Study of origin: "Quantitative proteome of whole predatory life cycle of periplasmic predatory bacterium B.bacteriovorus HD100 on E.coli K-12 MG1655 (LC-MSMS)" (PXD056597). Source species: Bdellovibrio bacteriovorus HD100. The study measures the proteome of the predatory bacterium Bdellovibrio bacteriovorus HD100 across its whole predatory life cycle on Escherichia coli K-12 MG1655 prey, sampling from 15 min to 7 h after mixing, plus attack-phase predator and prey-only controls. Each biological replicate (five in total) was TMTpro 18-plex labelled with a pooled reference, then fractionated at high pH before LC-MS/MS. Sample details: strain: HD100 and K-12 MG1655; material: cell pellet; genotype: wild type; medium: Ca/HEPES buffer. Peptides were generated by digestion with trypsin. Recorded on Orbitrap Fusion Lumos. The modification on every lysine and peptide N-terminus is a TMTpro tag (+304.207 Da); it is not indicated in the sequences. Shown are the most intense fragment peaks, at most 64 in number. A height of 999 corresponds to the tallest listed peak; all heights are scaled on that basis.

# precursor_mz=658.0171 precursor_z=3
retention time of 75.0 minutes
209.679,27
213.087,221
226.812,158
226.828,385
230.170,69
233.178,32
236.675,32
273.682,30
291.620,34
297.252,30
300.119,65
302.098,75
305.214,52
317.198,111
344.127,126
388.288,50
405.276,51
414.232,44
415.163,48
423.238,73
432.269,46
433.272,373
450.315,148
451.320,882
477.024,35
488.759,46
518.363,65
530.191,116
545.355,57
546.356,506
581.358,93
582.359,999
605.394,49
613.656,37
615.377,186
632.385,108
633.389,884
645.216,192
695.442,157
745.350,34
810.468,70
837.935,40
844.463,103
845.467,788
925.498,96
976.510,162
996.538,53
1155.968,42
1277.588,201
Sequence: QISPDMADDLMK (confidence 99%)
Modified residues: only the fixed ones
Elemental formula: C72[13C]14H144N16[15N]4O27S2
Precursor mass error: -0.4 ppm
Backbone bonds with an ion: 10 of 11
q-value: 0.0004
Protein match: Sensory/regulatory protein RpfC (Bd3430, Q6MHV5)
Residues whose order the peaks leave open: P4-D5
Peak identities:
209.679,27 <?>
213.087,221 <int. PD>
226.812,158 <?>
226.828,385 <?>
230.170,69 <?>
233.178,32 <?>
236.675,32 <?>
273.682,30 <?>
291.620,34 <?>
297.252,30 <?>
300.119,65 <int. SPD>
302.098,75 <int. ADD>
305.214,52 <cleaved tag>
317.198,111 <?>
344.127,126 <int. PDM>
388.288,50 <?>
405.276,51 <a1>
414.232,44 <?>
415.163,48 <int. PDMA>
423.238,73 <?>
432.269,46 <?>
433.272,373 <b1>
450.315,148 <?>
451.320,882 <y1>
477.024,35 <?>
488.759,46 <?>
518.363,65 <a2>
530.191,116 <int. PDMAD>
545.355,57 <?>
546.356,506 <b2>
581.358,93 <?>
582.359,999 <y2>
605.394,49 <a3>
613.656,37 <?>
615.377,186 <b3-H2O>
632.385,108 <?>
633.389,884 <b3>
645.216,192 <int. PDMADD>
695.442,157 <y3>
745.350,34 <?>
810.468,70 <y4>
837.935,40 <?>
844.463,103 <?>
845.467,788 <b5>
925.498,96 <y5>
976.510,162 <b6>
996.538,53 <y6>
1155.968,42 <?>
1277.588,201 <b9>